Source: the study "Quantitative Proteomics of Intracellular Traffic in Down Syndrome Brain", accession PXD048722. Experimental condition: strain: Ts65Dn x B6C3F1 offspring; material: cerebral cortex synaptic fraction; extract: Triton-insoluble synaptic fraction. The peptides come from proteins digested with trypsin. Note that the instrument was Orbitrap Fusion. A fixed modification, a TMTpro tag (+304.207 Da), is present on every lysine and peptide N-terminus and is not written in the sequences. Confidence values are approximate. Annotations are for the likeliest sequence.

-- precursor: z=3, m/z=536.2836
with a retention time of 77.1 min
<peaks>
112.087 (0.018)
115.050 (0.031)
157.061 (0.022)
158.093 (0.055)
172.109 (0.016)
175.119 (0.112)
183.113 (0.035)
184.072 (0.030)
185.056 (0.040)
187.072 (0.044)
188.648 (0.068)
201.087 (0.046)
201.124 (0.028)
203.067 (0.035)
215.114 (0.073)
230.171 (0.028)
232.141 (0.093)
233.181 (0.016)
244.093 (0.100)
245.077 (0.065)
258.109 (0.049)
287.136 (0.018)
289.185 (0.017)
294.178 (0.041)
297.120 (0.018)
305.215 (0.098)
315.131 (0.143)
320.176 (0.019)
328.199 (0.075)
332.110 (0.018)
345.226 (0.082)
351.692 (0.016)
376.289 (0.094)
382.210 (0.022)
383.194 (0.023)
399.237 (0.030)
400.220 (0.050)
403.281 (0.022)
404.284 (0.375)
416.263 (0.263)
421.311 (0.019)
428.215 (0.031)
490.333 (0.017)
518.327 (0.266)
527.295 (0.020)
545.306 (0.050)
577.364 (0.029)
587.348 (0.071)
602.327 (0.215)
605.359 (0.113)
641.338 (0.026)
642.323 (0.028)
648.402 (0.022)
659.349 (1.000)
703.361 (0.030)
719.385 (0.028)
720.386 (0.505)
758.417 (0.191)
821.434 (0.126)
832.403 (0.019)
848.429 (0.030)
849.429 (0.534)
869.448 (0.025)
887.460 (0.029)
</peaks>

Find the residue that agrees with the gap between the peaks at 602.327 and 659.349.
For a gap of 57.022, the match is glycine (G), with residue mass 57.021.

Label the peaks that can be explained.
175.119,y1 +R
232.141,y2 +G
345.226,y3 +L
416.263,y4 +A
545.306,y5 +E
602.327,y6 +G
659.349,y7 +G
758.417,y8 +V
887.460,y9 +E
404.284,b1 +V
518.327,b2 +N
605.359,b3 +S
720.386,b4 +D
849.429,b5 +E
158.093,y1-NH3
215.114,y2-NH3
328.199,y3-NH3
399.237,y4-NH3
527.295,y5-H2O
641.338,y7-H2O
642.323,y7-NH3
869.448,y9-H2O
587.348,b3-H2O
703.361,b4-NH3
832.403,b5-NH3
376.289,a1
490.333,a2
577.364,a3
821.434,a5
115.050,int(GG)
185.056,int(SD-H2O)
187.072,int(GE)
201.087,int(EA)
203.067,int(SD)
244.093,int(GGE)
245.077,int(DE)
258.109,int(GEA)
315.131,int(GGEA)
332.110,int(SDE)
112.087,imm(R-NH3)
305.215,cleaved tag

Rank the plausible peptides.
VNSDEVGGEALGR
Reliability: almost certain

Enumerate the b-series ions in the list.
b1, b2, b3, b4 and b5.